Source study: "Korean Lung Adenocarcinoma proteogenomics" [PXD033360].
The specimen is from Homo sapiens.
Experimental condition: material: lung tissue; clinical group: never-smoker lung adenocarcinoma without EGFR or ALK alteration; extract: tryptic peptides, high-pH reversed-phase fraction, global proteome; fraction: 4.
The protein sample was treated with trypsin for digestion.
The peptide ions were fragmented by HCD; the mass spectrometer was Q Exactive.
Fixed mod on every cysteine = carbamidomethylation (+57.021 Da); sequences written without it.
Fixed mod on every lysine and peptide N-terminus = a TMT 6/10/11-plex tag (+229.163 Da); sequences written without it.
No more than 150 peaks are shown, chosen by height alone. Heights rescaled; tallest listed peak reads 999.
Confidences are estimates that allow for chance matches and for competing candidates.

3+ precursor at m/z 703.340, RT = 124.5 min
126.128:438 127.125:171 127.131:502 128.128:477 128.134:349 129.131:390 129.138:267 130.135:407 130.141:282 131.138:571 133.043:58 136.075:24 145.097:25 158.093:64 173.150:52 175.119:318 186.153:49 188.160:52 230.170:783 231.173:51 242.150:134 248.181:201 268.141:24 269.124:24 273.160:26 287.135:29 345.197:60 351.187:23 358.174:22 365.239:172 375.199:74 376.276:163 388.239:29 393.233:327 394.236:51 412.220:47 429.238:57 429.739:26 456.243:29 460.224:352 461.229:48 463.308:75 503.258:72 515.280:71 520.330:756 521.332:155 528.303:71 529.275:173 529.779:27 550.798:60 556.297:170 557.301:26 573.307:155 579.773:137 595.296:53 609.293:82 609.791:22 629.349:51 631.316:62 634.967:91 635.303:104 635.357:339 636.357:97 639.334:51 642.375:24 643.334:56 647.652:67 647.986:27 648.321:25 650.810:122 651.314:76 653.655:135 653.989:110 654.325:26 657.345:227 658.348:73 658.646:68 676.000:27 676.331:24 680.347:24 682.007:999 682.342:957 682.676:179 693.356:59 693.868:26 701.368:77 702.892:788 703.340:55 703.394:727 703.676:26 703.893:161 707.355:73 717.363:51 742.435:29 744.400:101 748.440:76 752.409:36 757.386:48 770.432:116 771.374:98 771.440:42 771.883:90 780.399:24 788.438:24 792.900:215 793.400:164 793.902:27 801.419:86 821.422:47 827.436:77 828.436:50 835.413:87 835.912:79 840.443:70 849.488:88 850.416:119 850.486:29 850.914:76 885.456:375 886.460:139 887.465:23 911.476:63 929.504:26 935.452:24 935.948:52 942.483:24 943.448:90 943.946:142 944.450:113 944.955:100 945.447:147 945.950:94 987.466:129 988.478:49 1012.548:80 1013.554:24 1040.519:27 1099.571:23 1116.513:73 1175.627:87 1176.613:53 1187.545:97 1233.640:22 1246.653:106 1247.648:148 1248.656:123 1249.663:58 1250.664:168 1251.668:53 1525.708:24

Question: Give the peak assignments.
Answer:
y1 +R: 175.119
y3 +AE: 375.199
y4 +Q: 503.258
y5 +Q: 631.316
y6 +L: 744.400
b1 +D: 345.197
b2 +D: 460.224
b3 +I: 573.307
b4 +Q: 701.368
b5++ +R: 429.238
b7++ +AE: 529.275
b8++ +C: 609.293
y1-NH3: 158.093
y2-NH3: 287.135
y3-NH3: 358.174
y7-CH4SO: 827.436
y8-CH4SO: 987.466
y9-CH4SO: 1116.513
y10-CH4SO: 1187.545
b5-NH3: 840.443
b6-NH3: 911.476
b6-NH3++: 456.243
b7-NH3: 1040.519
p-CH4SO+++: 682.007
p+++: 703.340
C(cam) immonium: 133.043
cleaved tag: 230.170
reporter ion: 126.128
reporter ion: 127.125
reporter ion: 127.131
reporter ion: 128.128
reporter ion: 128.134
reporter ion: 129.131
reporter ion: 129.138
reporter ion: 130.135
reporter ion: 130.141
reporter ion: 131.138
cleaved tag 13C: 231.173
b5++ 13C: 429.739
b2 13C: 461.229
b7++ 13C: 529.779
b8++ 13C: 609.791
p-CH4SO+++ 13C: 682.342
p-CH4SO+++ 13C2: 682.676
p+++ 13C: 703.676
y7-CH4SO 13C: 828.436

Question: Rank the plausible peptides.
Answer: DDIQRAECM[Oxidation]LQQAER
Probability: 99%

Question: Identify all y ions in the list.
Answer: y1, y3, y4, y5 and y6.

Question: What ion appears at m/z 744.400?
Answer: At m/z 744.400: y6, corresponding to the last 6 residues (LQQAER), charge 1+.

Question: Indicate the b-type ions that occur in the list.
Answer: b1, b2, b3, b4, b5, b7 and b8.